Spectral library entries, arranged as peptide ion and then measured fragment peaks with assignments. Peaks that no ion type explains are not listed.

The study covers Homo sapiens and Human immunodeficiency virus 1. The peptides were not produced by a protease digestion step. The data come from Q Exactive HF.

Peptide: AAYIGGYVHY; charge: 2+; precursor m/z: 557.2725
86.097 32 imm. L/I
110.072 14 imm. H
115.087 10 a2
136.076 100 imm. Y
143.081 6 b2
182.081 10 y1
207.113 5 int. AY-CO
235.108 3 int. AY
237.135 3 int. VH
249.160 32 int. YI-CO
277.155 5 int. YI
278.114 3 int. GGY
301.130 4 y2-H2O
306.145 36 b3
319.140 38 y2
377.182 2 int. GGYV
391.234 4 a4
418.208 5 y3
419.229 1 b4
457.220 1 int. GYVH
581.273 1 y4
638.293 5 y5
695.314 48 y6
808.398 16 y7
971.462 3 y8
Assignment confidence: 0.99

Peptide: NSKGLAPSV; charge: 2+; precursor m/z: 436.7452
70.065 94 imm. P
72.081 100 imm. V
84.081 21 imm. K-NH3
86.096 32 imm. L/I
118.086 23 y1
157.097 7 int. PS-CO
169.097 3 int. AP
171.112 2 int. GL
185.092 22 int. PS
187.107 5 y2-H2O
202.082 3 b2
205.118 14 y2
256.129 2 int. APS
284.160 12 y3-H2O
302.170 50 y3
312.166 2 b3-H2O
313.150 2 b3-NH3
334.689 4 b7++
369.199 2 b8-H2O++
370.244 8 int. KGLA
373.207 4 y4
472.288 2 a5
500.281 5 b5
543.324 3 a6
553.307 6 b6-H2O
554.291 4 b6-NH3
571.318 30 b6
651.343 4 b7-NH3
Assignment confidence: 0.99

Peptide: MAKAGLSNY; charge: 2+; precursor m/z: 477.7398
84.081 34 imm. K-NH3
86.096 61 imm. L/I
87.055 10 imm. N
104.053 44 imm. M
136.075 100 imm. Y
143.118 2 int. GL-CO
171.112 2 int. GL
173.128 4 int. LS-CO
175.090 23 a2
182.081 33 y1
183.113 2 int. LS-H2O
200.139 5 int. AK
201.123 2 int. LS
202.082 7 int. SN
242.149 2 int. AGL
257.160 1 int. KAG
279.097 7 y2-NH3
296.123 6 y2
366.129 1 y3-NH3
370.244 4 int. KAGL
383.155 1 y3
387.202 1 b8++
402.216 3 b4
544.327 5 a6
572.323 5 b6
641.342 1 b7-H2O
659.353 4 b7
752.392 5 y7
756.369 4 b8-NH3
773.394 3 b8
806.402 2 y8-NH3
823.427 4 y8
Assignment confidence: 0.99

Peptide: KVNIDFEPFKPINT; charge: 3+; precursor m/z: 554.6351
120.066 8 y1
120.081 100 imm. F
211.144 3 b2-NH3
216.098 4 y2-H2O
217.082 2 y2-NH3
325.187 6 b3-NH3
342.214 2 b3
343.161 2 int. NID
373.223 6 int. PFK
392.145 2 int. DFE
399.729 3 y7-H2O++
426.234 3 y4-H2O
427.219 2 y4-NH3
444.245 9 y4
455.298 4 b4
552.314 2 b5-H2O
570.324 20 b5
572.341 4 y5
583.359 3 int. PFKPI
689.398 4 a6
697.403 6 int. PFKPIN
717.393 21 b6
719.407 3 y6
798.450 3 y7-H2O
799.431 6 y7-NH3
816.461 30 y7
846.435 11 b7
1090.556 3 b9
Assignment confidence: 0.99

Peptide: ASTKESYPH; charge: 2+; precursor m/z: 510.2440
74.060 6 imm. T
84.045 4 imm. E-H2O
84.081 100 imm. K-NH3
101.107 3 imm. K
110.071 17 imm. H
136.076 4 imm. Y
156.077 22 y1
159.076 3 b2
235.119 12 y2-H2O
242.113 4 b3-H2O
253.129 24 y2
416.192 2 y3
499.250 2 b5-H2O
503.224 6 y4
517.262 2 b5
604.293 2 b6
614.256 4 y5-H2O
632.267 12 y5
743.335 2 y6-NH3
749.345 3 b7-H2O
760.361 11 y6
767.356 6 b7
843.398 4 y7-H2O
861.409 12 y7
864.407 1 b8
948.440 7 y8
1019.478 36 prec
Assignment confidence: 0.99